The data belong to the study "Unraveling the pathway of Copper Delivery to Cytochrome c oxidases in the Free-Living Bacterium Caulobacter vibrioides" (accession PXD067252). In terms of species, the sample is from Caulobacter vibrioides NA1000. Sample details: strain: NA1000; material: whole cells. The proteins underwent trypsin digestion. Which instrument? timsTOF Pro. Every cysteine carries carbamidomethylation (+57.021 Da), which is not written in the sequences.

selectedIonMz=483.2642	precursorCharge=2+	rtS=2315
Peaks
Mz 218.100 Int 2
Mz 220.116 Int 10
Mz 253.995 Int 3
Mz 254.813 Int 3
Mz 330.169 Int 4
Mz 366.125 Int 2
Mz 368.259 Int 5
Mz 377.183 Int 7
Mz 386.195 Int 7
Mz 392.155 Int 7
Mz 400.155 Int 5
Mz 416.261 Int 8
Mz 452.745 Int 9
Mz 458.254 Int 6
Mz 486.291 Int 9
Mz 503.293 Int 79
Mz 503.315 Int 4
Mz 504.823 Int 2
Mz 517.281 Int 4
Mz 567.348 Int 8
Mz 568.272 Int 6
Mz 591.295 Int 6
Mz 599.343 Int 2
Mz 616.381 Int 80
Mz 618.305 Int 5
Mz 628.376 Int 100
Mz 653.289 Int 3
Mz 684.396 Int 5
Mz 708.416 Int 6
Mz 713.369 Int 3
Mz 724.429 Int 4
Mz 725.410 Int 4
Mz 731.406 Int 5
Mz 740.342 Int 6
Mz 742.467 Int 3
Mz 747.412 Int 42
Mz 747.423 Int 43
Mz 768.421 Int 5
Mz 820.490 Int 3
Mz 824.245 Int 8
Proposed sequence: AFMLSALGR
P(correct): 0.99
Modifications: none; Precursor error: -2.7 ppm; Share of listed intensity explained: 41%; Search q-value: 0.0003; Precursor neutral mass: 964.514 Da; Order not shown by the fragments: A1-F2, A6-R9
Peak annotations:
| m/z | ion |
|---|---|
| 416.261 | y4 |
| 503.293 | y5 |
| 599.343 | y6-NH3 |
| 616.381 | y6 |
| 747.423 | y7 |